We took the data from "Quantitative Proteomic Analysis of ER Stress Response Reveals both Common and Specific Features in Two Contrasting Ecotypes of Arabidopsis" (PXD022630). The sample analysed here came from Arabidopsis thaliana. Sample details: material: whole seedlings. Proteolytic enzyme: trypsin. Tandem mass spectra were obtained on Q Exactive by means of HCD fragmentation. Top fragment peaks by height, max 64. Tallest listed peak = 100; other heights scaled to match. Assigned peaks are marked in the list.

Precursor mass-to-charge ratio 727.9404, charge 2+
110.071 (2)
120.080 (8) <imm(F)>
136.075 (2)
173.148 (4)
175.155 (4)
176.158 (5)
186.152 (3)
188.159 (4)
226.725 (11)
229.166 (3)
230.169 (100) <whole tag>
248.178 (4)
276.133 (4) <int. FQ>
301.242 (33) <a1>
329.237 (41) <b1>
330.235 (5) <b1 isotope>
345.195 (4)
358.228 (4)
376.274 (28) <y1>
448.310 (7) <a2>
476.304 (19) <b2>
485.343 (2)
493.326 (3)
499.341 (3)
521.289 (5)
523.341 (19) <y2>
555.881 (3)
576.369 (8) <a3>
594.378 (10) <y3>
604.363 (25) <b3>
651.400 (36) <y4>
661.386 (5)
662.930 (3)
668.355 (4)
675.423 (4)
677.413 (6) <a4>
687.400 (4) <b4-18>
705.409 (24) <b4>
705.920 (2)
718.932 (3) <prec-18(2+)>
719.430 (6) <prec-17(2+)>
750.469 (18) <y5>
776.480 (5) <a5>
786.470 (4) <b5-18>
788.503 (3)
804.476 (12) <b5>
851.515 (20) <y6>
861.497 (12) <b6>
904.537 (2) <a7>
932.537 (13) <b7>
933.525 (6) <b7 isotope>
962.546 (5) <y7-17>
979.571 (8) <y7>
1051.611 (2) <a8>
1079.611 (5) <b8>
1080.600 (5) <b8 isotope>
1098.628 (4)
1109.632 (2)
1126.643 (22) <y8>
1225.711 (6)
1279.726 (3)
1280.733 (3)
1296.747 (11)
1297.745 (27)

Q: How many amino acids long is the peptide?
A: 9 residues in total.

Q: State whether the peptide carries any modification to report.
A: Yes, as follows: a TMT 6/10/11-plex tag on the N-terminus and a TMT 6/10/11-plex tag on K9.

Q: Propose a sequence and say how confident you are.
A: {"[+229.1629]-VFQTVGAFK[+229.1629]": "99%"}